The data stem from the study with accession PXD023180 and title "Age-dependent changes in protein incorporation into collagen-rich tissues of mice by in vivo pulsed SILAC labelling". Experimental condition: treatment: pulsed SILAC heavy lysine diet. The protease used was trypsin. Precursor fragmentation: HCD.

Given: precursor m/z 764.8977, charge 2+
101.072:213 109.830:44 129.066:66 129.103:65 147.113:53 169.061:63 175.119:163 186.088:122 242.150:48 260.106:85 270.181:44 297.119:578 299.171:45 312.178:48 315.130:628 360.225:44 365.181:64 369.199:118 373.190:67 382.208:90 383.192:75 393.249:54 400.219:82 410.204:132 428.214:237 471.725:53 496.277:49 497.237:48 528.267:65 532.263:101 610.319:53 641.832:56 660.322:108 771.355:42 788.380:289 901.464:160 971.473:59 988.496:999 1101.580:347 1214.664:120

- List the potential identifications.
  EGQLISIQQYGHR
Confidence in the match: near certain

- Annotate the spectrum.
  y1 = 175.12 | y2 = 312.18 | y3 = 369.20 | y4 = 532.26 | y5 = 660.32 | y6 = 788.38 | y7 = 901.46 | y8 = 988.50 | y9 = 1101.58 | y10 = 1214.66 | b3 = 315.13 | b4 = 428.21 | y6-NH3 = 771.36 | y8-NH3 = 971.47 | b2-H2O = 169.06 | b3-H2O = 297.12 | b4-H2O = 410.20 | b6-H2O = 610.32 | a4 = 400.22 | int GQ = 186.09 | int QL = 242.15 | int GQL = 299.17 | Imm-Q = 101.07

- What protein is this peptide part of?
  Fibronectin (Fn1, P11276), residues 678 to 690.

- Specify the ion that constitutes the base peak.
  The peak at m/z 988.496 is the ion y8, which here means the last 8 residues (SIQQYGHR), charge 1+.